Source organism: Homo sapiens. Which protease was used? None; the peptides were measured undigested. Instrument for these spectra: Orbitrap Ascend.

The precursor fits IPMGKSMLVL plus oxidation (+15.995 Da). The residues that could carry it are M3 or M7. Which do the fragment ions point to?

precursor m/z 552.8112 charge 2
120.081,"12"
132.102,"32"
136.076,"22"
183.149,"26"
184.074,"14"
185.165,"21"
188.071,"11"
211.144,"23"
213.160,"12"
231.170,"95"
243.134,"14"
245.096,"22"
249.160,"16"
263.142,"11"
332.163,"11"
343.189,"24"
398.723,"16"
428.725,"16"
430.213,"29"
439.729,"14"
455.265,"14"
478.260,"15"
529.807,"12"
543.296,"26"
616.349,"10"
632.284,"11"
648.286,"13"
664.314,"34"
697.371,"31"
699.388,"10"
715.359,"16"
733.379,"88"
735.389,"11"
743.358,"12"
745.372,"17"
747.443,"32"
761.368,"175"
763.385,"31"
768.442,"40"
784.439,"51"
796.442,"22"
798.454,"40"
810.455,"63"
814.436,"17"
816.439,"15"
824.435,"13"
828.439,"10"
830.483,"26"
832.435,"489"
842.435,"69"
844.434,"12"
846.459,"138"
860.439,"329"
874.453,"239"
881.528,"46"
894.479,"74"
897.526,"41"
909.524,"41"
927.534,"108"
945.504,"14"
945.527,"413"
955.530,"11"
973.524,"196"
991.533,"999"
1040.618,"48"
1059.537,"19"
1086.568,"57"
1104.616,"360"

Ion(s) b(5) at 543.296 and y(7) at 747.443: match for M3, no match for M7. M3 carries the modification: IPM[Oxidation]GKSMLVL.

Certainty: high
Labelled peaks:
* 132.10 = y(1)
* 183.15 = a(2)
* 211.14 = b(2)
* 213.16 = y(2)-H2O
* 231.17 = y(2)
* 332.16 = int(SML)
* 428.73 = b(8)-H2O++
* 430.21 = int(PM[Oxidation]GK)
* 478.26 = b(9)-H2O++
* 543.30 = b(5)
* 648.29 = int(PM[Oxidation]GKSM)
* 697.37 = b(7)-CH4SO
* 733.38 = a(7)
* 743.36 = b(7)-H2O
* 747.44 = y(7)
* 761.37 = b(7)
* 810.46 = b(8)-CH4SO
* 830.48 = y(8)-CH4SO
* 846.46 = a(8)
* 874.45 = b(8)
* 894.48 = y(8)
* 909.52 = b(9)-CH4SO
* 927.53 = y(9)-CH4SO
* 945.53 = a(9)
* 973.52 = b(9)
* 991.53 = y(9)
* 1104.62 = precursor